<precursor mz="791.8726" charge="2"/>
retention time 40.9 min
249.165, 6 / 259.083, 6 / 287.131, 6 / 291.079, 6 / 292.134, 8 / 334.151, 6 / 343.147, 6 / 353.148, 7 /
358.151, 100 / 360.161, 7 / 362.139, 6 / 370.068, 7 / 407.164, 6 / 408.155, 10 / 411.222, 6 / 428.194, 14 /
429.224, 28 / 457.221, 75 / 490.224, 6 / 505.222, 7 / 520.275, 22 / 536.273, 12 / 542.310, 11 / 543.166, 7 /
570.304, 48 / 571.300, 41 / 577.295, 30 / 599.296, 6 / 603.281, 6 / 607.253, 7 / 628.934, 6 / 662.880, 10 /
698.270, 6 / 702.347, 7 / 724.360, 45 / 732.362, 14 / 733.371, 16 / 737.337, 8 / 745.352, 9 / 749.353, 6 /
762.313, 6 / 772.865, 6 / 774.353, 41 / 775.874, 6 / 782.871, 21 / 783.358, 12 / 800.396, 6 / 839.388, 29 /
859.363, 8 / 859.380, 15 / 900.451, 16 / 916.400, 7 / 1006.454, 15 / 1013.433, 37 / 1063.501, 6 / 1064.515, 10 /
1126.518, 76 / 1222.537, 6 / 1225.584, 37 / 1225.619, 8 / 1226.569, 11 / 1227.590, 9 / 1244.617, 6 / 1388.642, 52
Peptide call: GHYVLC[Propionamide]DFGSATNK, confident, 99%
Monoisotopic mass: 1581.7246 Da | Matched intensity: 60% | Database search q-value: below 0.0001 | Protein: AP2-associated protein kinase 1 (AAK1, Q2M2I8) | Residues: 188-201
Marked peaks:
358.151 → b3
429.224 → a4
457.221 → b4
520.275 → y5
542.310 → a5
570.304 → b5
577.295 → y6
724.360 → y7
782.871 → precursor-H2O++
783.358 → precursor-NH3++
839.388 → y8
859.380 → b7
1006.454 → b8
1013.433 → y9
1126.518 → y10
1225.584 → y11
1388.642 → y12

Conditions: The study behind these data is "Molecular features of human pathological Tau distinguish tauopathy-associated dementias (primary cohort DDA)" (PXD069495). Sample from Homo sapiens. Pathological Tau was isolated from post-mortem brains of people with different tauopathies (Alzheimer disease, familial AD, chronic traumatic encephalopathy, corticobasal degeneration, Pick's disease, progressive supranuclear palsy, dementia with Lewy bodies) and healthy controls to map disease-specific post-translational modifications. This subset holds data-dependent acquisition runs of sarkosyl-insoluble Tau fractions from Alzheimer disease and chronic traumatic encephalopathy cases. Digestion: trypsin. The data come from timsTOF Pro.